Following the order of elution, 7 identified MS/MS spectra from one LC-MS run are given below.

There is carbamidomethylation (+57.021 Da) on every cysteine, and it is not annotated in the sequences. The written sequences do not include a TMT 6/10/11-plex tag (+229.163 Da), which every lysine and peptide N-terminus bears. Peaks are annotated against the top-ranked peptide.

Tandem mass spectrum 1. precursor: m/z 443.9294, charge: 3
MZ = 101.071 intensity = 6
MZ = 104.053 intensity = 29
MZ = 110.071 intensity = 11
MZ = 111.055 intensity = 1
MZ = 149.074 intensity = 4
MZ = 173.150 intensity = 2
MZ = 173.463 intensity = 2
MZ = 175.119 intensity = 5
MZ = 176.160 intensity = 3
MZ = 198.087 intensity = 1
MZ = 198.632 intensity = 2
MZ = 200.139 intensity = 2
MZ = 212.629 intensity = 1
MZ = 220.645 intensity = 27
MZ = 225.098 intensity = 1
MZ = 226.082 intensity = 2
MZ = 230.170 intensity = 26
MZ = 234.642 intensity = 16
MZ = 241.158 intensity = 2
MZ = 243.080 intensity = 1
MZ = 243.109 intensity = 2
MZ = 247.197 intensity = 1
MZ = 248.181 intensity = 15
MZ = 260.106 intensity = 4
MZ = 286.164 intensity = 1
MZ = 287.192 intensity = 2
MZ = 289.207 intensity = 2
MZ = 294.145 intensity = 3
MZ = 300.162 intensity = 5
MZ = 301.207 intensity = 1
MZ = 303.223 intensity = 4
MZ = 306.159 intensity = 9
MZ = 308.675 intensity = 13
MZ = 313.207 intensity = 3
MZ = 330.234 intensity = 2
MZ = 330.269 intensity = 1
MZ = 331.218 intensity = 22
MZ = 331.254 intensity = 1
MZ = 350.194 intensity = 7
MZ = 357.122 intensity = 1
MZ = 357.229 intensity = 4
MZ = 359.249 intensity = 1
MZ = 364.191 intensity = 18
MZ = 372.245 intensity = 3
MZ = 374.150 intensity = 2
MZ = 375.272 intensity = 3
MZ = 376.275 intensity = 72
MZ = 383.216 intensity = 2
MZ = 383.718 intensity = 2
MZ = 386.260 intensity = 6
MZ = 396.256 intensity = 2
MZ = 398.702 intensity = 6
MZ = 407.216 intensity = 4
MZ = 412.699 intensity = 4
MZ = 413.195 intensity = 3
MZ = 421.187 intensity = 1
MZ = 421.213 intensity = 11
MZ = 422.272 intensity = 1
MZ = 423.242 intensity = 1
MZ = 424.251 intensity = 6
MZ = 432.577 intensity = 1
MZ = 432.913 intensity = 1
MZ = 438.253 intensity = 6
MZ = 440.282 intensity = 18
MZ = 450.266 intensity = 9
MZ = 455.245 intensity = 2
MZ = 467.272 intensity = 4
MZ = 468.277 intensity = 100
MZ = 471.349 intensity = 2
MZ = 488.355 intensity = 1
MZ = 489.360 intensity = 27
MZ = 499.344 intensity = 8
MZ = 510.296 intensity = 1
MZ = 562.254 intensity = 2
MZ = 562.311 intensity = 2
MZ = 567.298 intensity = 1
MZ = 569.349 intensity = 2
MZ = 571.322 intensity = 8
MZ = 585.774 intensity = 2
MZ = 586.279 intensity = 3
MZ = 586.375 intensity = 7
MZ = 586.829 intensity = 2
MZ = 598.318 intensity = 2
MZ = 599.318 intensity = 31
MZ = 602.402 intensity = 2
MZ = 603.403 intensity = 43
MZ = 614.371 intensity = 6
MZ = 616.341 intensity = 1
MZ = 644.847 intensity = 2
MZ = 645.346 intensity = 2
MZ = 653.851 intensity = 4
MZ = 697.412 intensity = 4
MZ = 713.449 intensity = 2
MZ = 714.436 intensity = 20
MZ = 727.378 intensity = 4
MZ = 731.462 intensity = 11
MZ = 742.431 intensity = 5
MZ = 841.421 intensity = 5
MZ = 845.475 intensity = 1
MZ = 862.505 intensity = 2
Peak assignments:
| m/z | ion |
|---|---|
| 376.275 | y1 +K |
| 489.360 | y2 +I |
| 603.403 | y3 +N |
| 731.462 | y4 +Q |
| 862.505 | y5 +M |
| 331.218 | b1 +T |
| 468.277 | b2 +H |
| 234.642 | b2 2+ |
| 599.318 | b3 +M |
| 300.162 | b3 2+ |
| 727.378 | b4 +Q |
| 364.191 | b4 2+ |
| 841.421 | b5 +N |
| 421.213 | b5 2+ |
| 359.249 | y1-NH3 |
| 471.349 | y2-H2O |
| 586.375 | y3-NH3 |
| 713.449 | y4-H2O |
| 714.436 | y4-NH3 |
| 845.475 | y5-NH3 |
| 423.242 | y5-NH3 2+ |
| 450.266 | b2-H2O |
| 412.699 | b5-NH3 2+ |
| 303.223 | a1 |
| 440.282 | a2 |
| 571.322 | a3 |
| 438.253 | p-NH3 3+ |
| 243.109 | int(QN) |
| 260.106 | int(MQ) |
| 374.150 | int(MQN) |
| 101.071 | Imm-Q |
| 104.053 | Imm-M |
| 110.071 | Imm-H |
| 230.170 | whole tag |
Possible identities: {"THMQNIK": 0.99}
Chemical formula: C52[13C]8H102N14[15N]2O15S; Theoretical neutral mass: 1328.7640 Da; Precursor mass error: +1.8 ppm

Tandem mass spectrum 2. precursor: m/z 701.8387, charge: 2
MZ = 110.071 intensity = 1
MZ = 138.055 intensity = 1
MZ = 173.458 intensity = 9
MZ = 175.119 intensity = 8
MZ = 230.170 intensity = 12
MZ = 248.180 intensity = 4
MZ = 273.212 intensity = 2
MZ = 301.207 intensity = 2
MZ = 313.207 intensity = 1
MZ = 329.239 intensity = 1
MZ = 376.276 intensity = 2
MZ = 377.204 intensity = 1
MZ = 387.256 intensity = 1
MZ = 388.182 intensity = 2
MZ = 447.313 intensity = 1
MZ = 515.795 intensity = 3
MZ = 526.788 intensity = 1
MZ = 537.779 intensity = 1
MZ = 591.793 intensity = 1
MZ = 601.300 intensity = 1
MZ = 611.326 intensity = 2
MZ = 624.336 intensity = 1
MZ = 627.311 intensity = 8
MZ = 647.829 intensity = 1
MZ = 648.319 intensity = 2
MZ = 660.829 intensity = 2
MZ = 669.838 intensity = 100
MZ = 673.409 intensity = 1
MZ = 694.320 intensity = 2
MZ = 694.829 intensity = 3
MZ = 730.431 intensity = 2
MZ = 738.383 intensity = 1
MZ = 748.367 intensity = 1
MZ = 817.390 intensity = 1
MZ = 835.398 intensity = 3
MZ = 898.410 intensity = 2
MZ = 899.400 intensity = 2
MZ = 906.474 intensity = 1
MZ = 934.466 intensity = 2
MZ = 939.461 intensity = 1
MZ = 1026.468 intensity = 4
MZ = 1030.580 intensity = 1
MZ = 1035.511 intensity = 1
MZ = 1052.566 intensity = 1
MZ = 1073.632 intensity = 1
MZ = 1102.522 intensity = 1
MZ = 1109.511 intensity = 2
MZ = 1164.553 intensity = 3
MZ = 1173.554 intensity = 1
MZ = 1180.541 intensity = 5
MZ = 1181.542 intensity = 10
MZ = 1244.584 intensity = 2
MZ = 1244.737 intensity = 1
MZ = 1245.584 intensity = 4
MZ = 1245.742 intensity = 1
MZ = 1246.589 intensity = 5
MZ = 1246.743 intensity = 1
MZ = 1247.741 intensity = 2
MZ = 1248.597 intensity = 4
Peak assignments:
| m/z | ion |
|---|---|
| 175.119 | y1 +R |
| 738.383 | y6 |
| 898.410 | y7 +C |
| 1026.468 | y8 +Q |
| 377.204 | b1 +M[+15.9949] |
| 899.400 | b5 |
| 388.182 | y3-NH3 |
| 601.300 | b3-CH4SO |
| 748.367 | b4-CH4SO |
| 835.398 | b5-CH4SO |
| 934.466 | b6-CH4SO |
| 1035.511 | b7-CH4SO |
| 1164.553 | b8-CH4SO |
| 669.838 | p-CH4SO 2+ |
| 230.170 | whole tag |
Possible identities: {"M[+15.9949]QCFSVTER": 0.90}
Chemical formula: C55[13C]4H96N15[15N]O19S2; Theoretical neutral mass: 1401.6584 Da; Precursor mass error: +3.2 ppm

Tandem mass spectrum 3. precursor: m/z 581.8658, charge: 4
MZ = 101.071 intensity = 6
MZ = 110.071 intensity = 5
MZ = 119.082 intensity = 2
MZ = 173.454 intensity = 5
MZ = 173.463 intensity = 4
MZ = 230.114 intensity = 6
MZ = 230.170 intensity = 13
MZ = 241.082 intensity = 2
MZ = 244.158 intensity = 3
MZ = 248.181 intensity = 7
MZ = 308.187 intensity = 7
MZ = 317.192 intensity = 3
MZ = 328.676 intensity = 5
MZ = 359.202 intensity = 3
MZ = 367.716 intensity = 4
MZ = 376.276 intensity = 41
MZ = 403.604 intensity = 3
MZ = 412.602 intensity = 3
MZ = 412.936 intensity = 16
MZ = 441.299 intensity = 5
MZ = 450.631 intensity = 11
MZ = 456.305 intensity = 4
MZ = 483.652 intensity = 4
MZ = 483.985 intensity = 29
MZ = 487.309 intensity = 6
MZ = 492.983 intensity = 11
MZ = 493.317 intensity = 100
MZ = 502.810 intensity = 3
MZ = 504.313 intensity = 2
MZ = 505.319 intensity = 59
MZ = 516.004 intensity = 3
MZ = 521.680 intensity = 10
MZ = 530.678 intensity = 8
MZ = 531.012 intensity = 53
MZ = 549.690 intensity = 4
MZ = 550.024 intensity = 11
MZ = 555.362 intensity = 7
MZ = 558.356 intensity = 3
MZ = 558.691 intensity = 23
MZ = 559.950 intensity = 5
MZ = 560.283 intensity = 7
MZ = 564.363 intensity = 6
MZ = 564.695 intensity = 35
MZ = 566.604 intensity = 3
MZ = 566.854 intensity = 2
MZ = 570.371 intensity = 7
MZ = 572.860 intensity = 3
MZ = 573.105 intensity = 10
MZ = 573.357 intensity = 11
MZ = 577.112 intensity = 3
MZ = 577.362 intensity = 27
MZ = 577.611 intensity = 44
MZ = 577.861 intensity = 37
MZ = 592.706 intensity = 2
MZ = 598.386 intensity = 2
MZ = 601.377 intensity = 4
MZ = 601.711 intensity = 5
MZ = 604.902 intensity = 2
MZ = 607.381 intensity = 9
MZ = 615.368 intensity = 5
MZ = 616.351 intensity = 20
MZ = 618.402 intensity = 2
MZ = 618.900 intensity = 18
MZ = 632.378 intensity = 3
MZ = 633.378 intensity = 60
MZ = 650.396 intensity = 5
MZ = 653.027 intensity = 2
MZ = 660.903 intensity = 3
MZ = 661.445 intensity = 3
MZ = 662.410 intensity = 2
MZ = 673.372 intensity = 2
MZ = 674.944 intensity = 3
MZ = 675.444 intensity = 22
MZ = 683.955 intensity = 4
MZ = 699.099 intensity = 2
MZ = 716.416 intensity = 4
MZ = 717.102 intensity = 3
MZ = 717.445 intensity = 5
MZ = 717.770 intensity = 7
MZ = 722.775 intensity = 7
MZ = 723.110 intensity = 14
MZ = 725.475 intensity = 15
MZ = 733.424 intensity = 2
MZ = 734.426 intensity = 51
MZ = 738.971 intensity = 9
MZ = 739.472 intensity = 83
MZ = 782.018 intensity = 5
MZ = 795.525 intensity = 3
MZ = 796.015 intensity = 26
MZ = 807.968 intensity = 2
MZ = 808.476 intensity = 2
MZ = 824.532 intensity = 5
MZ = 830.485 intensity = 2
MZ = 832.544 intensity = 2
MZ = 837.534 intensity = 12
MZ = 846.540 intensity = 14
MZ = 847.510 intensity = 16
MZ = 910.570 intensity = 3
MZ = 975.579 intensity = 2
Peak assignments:
| m/z | ion |
|---|---|
| 376.276 | y1 +K |
| 505.319 | y2 +E |
| 633.378 | y3 +Q |
| 317.192 | y3 2+ |
| 734.426 | y4 +T |
| 367.716 | y4 2+ |
| 847.510 | y5 +L |
| 618.900 | b4 2+ |
| 412.936 | b4 3+ |
| 675.444 | b5 2+ +L |
| 450.631 | b5 3+ |
| 739.472 | b6 2+ +Q |
| 493.317 | b6 3+ |
| 796.015 | b7 2+ +L |
| 531.012 | b7 3+ |
| 846.540 | b8 2+ +T |
| 564.695 | b8 3+ |
| 910.570 | b9 2+ +Q |
| 607.381 | b9 3+ |
| 650.396 | b10 3+ +E |
| 487.309 | y2-H2O |
| 244.158 | y2-H2O 2+ |
| 615.368 | y3-H2O |
| 616.351 | y3-NH3 |
| 308.187 | y3-H2O 2+ |
| 716.416 | y4-H2O |
| 359.202 | y4-NH3 2+ |
| 830.485 | y5-NH3 |
| 837.534 | b8-H2O 2+ |
| 577.362 | p-H2O 4+ |
| 577.611 | p-NH3 4+ |
| 230.114 | int(TQ) |
| 101.071 | Imm-Q |
| 230.170 | whole tag |
| 577.861 | p-NH3 4+ M+1 |
Possible identities: {"KKYELQLTQEK": 0.99}
Chemical formula: C95[13C]16H186N20[15N]4O28; Theoretical neutral mass: 2323.4287 Da; Precursor mass error: +2.3 ppm

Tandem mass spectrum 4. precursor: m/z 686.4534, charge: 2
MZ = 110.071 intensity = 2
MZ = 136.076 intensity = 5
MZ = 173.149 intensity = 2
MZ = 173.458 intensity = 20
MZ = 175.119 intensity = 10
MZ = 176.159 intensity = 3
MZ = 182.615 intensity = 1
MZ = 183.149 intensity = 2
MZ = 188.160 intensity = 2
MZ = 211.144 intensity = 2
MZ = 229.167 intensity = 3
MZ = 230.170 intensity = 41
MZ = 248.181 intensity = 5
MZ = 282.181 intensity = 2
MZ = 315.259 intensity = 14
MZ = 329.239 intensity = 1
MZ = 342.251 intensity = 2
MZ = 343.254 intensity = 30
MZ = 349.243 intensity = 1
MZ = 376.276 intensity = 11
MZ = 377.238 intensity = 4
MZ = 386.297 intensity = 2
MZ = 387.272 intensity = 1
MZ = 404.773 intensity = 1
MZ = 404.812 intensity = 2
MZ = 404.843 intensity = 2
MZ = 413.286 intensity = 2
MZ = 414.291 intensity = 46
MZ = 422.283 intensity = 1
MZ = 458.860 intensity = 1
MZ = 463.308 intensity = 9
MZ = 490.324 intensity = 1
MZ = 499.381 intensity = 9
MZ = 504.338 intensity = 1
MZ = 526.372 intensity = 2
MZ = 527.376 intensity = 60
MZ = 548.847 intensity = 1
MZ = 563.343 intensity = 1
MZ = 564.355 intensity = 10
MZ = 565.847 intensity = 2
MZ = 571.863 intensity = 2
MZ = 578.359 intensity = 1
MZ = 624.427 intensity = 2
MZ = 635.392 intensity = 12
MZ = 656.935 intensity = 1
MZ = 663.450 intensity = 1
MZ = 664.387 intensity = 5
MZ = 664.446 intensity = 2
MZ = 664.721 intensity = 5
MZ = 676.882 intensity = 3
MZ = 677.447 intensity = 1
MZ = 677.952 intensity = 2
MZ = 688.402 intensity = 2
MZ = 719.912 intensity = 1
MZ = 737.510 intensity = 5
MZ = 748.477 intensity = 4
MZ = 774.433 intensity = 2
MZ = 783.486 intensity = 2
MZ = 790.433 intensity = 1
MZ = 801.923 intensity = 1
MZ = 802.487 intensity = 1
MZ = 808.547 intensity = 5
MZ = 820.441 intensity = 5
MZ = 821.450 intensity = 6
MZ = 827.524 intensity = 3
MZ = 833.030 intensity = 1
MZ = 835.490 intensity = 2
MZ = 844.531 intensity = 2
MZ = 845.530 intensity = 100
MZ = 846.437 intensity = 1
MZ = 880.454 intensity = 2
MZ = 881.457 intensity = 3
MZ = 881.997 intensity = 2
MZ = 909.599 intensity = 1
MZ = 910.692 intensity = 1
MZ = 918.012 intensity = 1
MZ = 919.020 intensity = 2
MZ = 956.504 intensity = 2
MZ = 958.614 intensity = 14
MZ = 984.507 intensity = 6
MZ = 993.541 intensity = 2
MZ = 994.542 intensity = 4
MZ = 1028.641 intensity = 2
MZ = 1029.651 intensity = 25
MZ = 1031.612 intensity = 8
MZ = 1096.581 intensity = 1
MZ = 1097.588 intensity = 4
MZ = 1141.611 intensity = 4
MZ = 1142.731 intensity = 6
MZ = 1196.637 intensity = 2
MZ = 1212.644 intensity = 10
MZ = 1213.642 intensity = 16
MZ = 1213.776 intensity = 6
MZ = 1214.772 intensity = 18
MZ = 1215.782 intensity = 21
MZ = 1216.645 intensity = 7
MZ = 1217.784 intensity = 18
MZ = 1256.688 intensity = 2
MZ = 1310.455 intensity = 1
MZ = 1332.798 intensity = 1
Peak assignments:
| m/z | ion |
|---|---|
| 376.276 | y1 +K |
| 463.308 | y2 +S |
| 564.355 | y3 +T |
| 635.392 | y4 +A |
| 748.477 | y5 +L |
| 845.530 | y6 +P |
| 958.614 | y7 +L |
| 1029.651 | y8 +A |
| 343.254 | b1 +I |
| 414.291 | b2 +A |
| 527.376 | b3 +L |
| 624.427 | b4 +P |
| 737.510 | b5 +L |
| 808.547 | b6 +A |
| 909.599 | b7 +T |
| 827.524 | y6-H2O |
| 315.259 | a1 |
| 386.297 | a2 |
| 499.381 | a3 |
| 677.447 | p-H2O 2+ |
| 183.149 | int(LP-CO) |
| 211.144 | int(LP) |
| 282.181 | int(ALP) |
| 230.170 | whole tag |
| 677.952 | p-H2O 2+ M+1 |
Possible identities: {"IALPLATSK": 0.99}
Chemical formula: C58[13C]8H116N12[15N]2O16; Theoretical neutral mass: 1370.8903 Da; Precursor mass error: +1.4 ppm

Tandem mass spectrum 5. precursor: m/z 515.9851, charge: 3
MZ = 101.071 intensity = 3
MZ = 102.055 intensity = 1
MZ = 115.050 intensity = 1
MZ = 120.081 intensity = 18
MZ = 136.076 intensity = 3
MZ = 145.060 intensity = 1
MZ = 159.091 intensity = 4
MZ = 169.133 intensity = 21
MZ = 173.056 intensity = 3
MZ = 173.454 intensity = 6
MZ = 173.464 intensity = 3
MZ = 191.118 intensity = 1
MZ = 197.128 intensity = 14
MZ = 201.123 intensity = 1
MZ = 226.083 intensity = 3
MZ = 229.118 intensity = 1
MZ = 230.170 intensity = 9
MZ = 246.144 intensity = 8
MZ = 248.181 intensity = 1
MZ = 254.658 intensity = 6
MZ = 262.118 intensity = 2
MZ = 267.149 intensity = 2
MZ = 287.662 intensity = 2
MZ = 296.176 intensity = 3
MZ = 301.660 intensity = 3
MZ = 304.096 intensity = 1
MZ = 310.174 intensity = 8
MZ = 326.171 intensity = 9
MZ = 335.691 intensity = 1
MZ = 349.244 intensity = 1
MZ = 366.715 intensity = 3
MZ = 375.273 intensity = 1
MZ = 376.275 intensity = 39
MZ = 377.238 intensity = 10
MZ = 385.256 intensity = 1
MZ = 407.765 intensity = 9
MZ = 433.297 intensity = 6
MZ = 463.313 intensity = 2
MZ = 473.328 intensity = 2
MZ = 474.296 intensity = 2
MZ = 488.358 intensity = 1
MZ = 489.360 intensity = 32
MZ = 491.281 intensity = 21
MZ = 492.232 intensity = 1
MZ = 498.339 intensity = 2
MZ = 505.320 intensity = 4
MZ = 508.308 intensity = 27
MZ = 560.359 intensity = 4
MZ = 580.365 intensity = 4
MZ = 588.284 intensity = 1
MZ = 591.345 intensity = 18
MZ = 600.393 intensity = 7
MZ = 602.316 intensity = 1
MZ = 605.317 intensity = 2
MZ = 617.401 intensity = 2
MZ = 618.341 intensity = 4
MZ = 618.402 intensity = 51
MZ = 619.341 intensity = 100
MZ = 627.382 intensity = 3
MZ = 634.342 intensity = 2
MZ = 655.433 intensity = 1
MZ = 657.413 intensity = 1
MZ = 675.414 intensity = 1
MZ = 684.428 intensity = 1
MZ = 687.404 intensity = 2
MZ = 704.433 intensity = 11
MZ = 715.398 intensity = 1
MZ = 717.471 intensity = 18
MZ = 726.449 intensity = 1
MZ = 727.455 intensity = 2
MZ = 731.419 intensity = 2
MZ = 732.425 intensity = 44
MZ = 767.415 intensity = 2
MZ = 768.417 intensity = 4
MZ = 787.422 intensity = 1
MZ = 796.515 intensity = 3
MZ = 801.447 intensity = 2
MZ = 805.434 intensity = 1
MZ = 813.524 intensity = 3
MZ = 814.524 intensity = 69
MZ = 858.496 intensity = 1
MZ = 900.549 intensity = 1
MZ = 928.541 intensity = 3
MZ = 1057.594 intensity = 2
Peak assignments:
| m/z | ion |
|---|---|
| 376.275 | y1 +K |
| 489.360 | y2 +L |
| 618.402 | y3 +E |
| 717.471 | y4 +V |
| 814.524 | y5 +P |
| 407.765 | y5 2+ |
| 377.238 | b1 +F |
| 491.281 | b2 +N |
| 619.341 | b3 +Q |
| 732.425 | b4 +L |
| 928.541 | b6 +PV |
| 1057.594 | b7 +E |
| 600.393 | y3-H2O |
| 796.515 | y5-H2O |
| 602.316 | b3-NH3 |
| 715.398 | b4-NH3 |
| 349.244 | a1 |
| 591.345 | a3 |
| 704.433 | a4 |
| 900.549 | a6 |
| 169.133 | int(PV-CO) |
| 197.128 | int(PV) |
| 201.123 | int(VE-CO) |
| 229.118 | int(VE) |
| 326.171 | int(PVE) |
| 101.071 | Imm-Q |
| 102.055 | Imm-E |
| 120.081 | Imm-F |
| 230.170 | whole tag |
Possible identities: {"FNQLPVELK": 0.99}
Chemical formula: C67[13C]8H122N14[15N]2O18; Theoretical neutral mass: 1544.9332 Da; Precursor mass error: +0.2 ppm

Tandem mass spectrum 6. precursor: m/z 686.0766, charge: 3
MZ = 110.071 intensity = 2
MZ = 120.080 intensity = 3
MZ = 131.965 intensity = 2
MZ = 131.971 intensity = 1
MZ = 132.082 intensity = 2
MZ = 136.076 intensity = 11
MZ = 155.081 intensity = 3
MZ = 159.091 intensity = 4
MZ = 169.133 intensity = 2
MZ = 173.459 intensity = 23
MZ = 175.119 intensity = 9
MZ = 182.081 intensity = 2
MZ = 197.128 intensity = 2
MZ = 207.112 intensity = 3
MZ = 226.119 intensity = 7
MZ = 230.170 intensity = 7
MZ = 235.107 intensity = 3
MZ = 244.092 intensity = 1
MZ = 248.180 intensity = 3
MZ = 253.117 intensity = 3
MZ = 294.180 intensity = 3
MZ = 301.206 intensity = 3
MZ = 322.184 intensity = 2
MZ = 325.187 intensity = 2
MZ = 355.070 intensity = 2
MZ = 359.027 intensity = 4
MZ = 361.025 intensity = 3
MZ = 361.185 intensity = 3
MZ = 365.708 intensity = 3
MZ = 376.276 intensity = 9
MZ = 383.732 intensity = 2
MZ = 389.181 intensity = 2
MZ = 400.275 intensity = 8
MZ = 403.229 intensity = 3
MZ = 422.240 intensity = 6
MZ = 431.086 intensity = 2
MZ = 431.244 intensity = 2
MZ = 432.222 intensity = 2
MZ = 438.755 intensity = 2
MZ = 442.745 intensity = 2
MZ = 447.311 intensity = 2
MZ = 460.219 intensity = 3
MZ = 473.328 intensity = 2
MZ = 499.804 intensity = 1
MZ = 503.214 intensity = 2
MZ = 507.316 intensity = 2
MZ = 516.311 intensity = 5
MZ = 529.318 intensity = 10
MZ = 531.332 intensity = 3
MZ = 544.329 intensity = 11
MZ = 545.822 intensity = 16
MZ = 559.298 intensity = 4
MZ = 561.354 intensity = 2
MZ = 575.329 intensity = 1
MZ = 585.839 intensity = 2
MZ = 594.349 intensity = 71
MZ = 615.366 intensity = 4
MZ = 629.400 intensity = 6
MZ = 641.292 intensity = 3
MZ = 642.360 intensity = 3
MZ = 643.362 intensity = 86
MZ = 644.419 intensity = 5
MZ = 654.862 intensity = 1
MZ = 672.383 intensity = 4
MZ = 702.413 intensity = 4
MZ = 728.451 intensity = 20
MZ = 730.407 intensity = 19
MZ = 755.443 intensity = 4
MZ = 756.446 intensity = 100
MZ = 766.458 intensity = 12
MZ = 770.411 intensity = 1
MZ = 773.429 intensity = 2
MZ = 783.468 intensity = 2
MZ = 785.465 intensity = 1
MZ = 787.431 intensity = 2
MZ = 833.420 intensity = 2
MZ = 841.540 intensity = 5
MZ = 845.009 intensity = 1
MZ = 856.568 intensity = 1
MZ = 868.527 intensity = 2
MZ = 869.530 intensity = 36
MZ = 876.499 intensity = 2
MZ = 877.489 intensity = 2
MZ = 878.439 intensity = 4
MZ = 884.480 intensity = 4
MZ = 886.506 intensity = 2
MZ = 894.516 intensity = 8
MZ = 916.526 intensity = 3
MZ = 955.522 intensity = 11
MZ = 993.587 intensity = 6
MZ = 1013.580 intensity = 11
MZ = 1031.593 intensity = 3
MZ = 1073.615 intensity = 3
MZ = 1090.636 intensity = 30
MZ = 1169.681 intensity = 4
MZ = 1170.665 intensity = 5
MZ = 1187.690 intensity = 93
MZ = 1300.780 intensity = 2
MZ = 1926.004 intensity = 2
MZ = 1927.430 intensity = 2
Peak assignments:
| m/z | ion |
|---|---|
| 175.119 | y1 +R |
| 403.229 | y3 +LD |
| 516.311 | y4 +L |
| 629.400 | y5 +I |
| 766.458 | y6 +H |
| 383.732 | y6 2+ |
| 894.516 | y7 +Q |
| 993.587 | y8 +V |
| 1090.636 | y9 +P |
| 545.822 | y9 2+ |
| 1187.690 | y10 +P |
| 594.349 | y10 2+ |
| 1300.780 | y11 +I |
| 301.206 | b1 +A |
| 400.275 | b2 +V |
| 529.318 | b3 +E |
| 643.362 | b4 +N |
| 756.446 | b5 +L |
| 869.530 | b6 +I |
| 876.499 | y7-H2O |
| 877.489 | y7-NH3 |
| 438.755 | y7-H2O 2+ |
| 1073.615 | y9-NH3 |
| 1169.681 | y10-H2O |
| 1170.665 | y10-NH3 |
| 585.839 | y10-NH3 2+ |
| 755.443 | y13-H2O 2+ |
| 615.366 | a4 |
| 728.451 | a5 |
| 841.540 | a6 |
| 169.133 | int(PV-CO) |
| 197.128 | int(PV) |
| 244.092 | int(EN) |
| 294.180 | int(PPV) |
| 325.187 | int(PVQ) |
| 422.240 | int(PPVQ) |
| 559.298 | int(PPVQH) |
| 575.329 | int(PVQHI) |
| 672.383 | int(PPVQHI) |
| 110.071 | Imm-H |
| 230.170 | whole tag |
Possible identities: {"AVENLIPPVQHILLDR": 0.99}
Chemical formula: C91[13C]4H159N24[15N]O25; Theoretical neutral mass: 2055.2043 Da; Precursor mass error: +1.8 ppm

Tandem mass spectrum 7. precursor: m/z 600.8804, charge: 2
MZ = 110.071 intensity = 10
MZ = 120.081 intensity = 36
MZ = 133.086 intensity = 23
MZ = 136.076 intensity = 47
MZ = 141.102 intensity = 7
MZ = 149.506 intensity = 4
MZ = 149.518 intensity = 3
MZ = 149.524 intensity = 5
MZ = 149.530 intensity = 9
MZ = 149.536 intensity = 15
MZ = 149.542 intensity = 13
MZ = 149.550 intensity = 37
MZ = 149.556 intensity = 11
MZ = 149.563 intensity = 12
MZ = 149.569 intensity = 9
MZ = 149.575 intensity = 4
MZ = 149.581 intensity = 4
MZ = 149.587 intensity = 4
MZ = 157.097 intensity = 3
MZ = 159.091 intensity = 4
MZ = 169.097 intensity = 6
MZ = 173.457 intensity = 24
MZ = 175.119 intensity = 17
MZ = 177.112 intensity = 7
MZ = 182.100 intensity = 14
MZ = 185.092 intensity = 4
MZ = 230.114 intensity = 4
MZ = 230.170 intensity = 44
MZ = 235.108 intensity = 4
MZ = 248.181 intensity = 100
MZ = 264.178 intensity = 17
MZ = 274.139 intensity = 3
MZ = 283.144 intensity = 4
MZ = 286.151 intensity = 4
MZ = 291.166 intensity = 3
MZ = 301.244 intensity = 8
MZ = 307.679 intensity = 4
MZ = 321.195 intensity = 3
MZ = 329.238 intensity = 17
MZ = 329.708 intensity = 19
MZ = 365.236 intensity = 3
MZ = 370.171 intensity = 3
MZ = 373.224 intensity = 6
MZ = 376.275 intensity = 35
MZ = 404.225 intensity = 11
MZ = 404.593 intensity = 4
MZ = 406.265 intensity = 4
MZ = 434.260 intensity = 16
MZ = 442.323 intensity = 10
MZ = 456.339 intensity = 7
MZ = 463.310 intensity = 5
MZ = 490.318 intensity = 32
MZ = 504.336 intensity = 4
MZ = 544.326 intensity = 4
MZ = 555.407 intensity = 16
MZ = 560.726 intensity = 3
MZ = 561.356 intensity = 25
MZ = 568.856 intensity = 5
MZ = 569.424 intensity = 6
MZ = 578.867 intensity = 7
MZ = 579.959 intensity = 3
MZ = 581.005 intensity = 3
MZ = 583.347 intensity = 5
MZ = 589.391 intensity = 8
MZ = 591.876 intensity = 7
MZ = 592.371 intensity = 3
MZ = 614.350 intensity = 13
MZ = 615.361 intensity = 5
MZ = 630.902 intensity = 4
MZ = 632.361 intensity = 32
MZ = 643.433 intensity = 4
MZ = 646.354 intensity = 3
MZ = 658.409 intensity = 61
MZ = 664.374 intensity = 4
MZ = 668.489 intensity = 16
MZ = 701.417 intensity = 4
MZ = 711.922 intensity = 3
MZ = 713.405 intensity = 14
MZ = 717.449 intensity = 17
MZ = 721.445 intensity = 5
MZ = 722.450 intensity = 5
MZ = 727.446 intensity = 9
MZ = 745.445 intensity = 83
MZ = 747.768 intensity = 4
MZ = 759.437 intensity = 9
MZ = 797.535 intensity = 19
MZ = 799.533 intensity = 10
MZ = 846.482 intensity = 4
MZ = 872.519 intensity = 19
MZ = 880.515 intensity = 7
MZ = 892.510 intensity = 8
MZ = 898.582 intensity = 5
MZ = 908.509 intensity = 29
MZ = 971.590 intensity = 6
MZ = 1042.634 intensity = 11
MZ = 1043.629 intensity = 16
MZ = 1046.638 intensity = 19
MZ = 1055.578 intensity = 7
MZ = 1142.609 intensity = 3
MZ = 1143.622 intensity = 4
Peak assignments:
| m/z | ion |
|---|---|
| 175.119 | y1 +R |
| 404.225 | y3 +TQ |
| 646.354 | y5 +IE |
| 759.437 | y6 +L |
| 872.519 | y7 +L |
| 329.238 | b1 +V |
| 442.323 | b2 +L |
| 555.407 | b3 +L |
| 668.489 | b4 +I |
| 797.535 | b5 +E |
| 898.582 | b6 +T |
| 286.151 | y2-NH3 |
| 301.244 | a1 |
| 591.876 | p-H2O 2+ |
| 592.371 | p-NH3 2+ |
| 230.170 | whole tag |
Possible identities: {"VLLIETQR": 0.90}
Chemical formula: C51[13C]4H98N13[15N]O15; Theoretical neutral mass: 1199.7441 Da; Precursor mass error: +1.8 ppm
Likely interfering peptide: GFPTIYFSPANK, 3+, precursor 600.67. Ions: y1 376.275, b2 434.260, y2 490.318, y3 561.356, b4 632.361, y4 658.409, b5 745.445, y6 892.510, b6 908.509, b7 1055.578, b8 1142.609

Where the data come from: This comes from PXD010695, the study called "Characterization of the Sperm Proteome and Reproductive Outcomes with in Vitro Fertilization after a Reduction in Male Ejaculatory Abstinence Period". The sample is from Homo sapiens. Experimental condition: material: sperm from semen; clinical group: normal. Enzyme used for proteolysis: trypsin. MS/MS on Orbitrap Fusion, fragmentation by HCD.